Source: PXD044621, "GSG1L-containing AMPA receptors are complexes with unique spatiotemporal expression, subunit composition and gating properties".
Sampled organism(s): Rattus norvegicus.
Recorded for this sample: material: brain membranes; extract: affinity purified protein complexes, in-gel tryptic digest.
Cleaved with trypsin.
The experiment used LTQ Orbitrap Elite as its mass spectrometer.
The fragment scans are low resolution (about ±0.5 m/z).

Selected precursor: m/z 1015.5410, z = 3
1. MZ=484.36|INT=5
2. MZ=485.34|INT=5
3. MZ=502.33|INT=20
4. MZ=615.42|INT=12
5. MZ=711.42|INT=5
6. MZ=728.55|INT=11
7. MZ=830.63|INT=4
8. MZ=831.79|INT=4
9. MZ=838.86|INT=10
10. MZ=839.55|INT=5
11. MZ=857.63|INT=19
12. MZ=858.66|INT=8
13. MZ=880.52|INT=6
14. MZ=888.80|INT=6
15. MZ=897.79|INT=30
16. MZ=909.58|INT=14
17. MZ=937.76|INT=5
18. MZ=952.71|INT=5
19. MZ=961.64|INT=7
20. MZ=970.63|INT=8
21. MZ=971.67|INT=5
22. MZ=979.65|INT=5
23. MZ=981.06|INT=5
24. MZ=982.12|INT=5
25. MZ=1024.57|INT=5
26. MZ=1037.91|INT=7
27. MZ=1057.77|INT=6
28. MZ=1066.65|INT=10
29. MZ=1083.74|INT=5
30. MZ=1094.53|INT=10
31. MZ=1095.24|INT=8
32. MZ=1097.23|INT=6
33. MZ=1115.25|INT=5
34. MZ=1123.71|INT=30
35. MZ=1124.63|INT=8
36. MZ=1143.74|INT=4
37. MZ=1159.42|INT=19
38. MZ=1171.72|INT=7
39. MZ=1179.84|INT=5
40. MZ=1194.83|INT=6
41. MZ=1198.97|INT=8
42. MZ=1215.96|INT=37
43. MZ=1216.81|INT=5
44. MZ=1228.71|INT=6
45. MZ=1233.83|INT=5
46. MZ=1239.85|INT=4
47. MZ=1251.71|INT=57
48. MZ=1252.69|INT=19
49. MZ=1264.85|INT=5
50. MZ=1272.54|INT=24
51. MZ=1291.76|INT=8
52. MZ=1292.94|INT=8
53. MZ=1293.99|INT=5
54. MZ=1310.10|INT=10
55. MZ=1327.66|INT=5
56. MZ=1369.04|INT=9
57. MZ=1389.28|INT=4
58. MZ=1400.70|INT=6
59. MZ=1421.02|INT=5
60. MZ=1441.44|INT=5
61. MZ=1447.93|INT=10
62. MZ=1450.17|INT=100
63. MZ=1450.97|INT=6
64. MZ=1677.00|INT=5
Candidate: (fo)-AHVTLGC(cam)AADVQPVQTGLDLLEILQQVK, medium; alternatively AHVT(fo)LGC(cam)AADVQPVQTGLDLLEILQQVK, very low
Source protein: 2',3'-cyclic-nucleotide 3'-phosphodiesterase (Cnp, P13233)
Location: 328-355
Identified fragments for the leading candidate:
y4-H2O	484.36
y4	502.33
y5	615.42
y6	728.55
y7	857.63
y7 13C	858.66
y16++	897.79
b9	909.58
y17++	961.64
y8	970.63
y8 13C	971.67
b10	1024.57
y9-NH3	1066.65
y9	1083.74
b21++	1094.53
b11	1123.71
b11 13C	1124.63
b22++	1159.42
y10	1198.97
b23++	1215.96
b12-H2O	1233.83
b12	1251.71
b12 13C	1252.69
b24++	1272.54
y12	1369.04
b14	1447.93
b27++	1450.17
b16	1677.00